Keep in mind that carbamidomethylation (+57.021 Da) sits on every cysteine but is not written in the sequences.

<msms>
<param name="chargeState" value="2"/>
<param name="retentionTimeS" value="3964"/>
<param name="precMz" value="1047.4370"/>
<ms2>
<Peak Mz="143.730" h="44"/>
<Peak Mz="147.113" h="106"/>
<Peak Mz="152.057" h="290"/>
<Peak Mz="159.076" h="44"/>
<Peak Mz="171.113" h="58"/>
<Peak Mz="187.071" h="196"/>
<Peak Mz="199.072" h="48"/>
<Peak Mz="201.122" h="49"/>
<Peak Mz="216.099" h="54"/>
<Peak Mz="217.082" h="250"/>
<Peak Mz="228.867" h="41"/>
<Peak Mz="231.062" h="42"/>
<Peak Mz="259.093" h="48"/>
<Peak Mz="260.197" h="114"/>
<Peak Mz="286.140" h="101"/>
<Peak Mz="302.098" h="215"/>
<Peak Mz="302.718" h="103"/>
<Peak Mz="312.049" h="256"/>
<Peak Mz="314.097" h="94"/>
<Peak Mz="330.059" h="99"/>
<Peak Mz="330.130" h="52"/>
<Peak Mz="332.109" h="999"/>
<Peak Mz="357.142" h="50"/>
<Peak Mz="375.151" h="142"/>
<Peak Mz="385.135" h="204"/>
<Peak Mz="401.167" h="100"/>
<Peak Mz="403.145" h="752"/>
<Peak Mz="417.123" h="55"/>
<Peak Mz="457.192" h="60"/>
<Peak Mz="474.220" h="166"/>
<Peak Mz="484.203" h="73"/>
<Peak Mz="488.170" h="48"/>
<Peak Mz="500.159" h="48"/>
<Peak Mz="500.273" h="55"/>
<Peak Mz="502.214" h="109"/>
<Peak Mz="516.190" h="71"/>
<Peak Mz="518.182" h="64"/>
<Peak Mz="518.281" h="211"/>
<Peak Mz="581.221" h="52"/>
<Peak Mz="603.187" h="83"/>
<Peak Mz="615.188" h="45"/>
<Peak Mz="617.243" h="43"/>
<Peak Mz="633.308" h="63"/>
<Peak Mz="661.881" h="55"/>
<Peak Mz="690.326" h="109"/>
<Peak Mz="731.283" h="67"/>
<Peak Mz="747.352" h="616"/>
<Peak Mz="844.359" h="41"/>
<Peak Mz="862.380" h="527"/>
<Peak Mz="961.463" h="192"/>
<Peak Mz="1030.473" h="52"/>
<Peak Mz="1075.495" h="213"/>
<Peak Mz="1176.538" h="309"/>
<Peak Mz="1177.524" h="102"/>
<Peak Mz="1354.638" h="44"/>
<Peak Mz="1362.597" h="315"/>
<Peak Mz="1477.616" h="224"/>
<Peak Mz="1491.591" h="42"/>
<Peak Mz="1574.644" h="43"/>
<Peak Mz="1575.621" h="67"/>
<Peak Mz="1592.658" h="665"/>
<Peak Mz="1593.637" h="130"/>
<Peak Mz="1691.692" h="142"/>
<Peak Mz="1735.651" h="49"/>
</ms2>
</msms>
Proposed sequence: TDDAVDDGETNVDGGDEELK
Reliability: secure, 99%
Mods: none; Elemental formula: C82H128N22O42; Share of listed intensity explained: 77%; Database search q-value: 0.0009; Protein: FK506-binding protein 5-like (CELE_F56D5.6, Q20881); Position in protein: 196-215; Organism: Caenorhabditis elegans; Residues the ladder does not order: T1-D2, G8-E9, N11-V12
Labelled peaks: [(332.109, "b3"), (403.145, "b4"), (1592.658, "y15"), (747.352, "y7"), (862.380, "y8"), (1362.597, "y13"), (1176.538, "y11"), (217.082, "b2"), (1477.616, "y14"), (302.098, "internal-DDA"), (1075.495, "y10"), (518.281, "y4"), (385.135, "b4-H2O"), (187.071, "internal-DA"), (474.220, "a5"), (375.151, "a4"), (260.197, "y2"), (690.326, "y6"), (502.214, "b5"), (147.113, "y1"), (286.140, "internal-DAV"), (401.167, "internal-DDAV"), (314.097, "b3-H2O"), (484.203, "b5-H2O"), (1575.621, "y15-NH3"), (633.308, "y5"), (171.113, "internal-AV"), (500.273, "y4-H2O"), (417.123, "internal-DDGE"), (216.099, "internal-TN"), (330.130, "internal-VDD"), (259.093, "internal-EE"), (199.072, "b2-H2O"), (159.076, "internal-DA-CO"), (617.243, "b6"), (1574.644, "y15-H2O"), (231.062, "internal-DD"), (844.359, "y8-H2O")]

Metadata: The study covers Caenorhabditis elegans and Homo sapiens. Protease: trypsin. These are HCD spectra acquired on Q Exactive HF.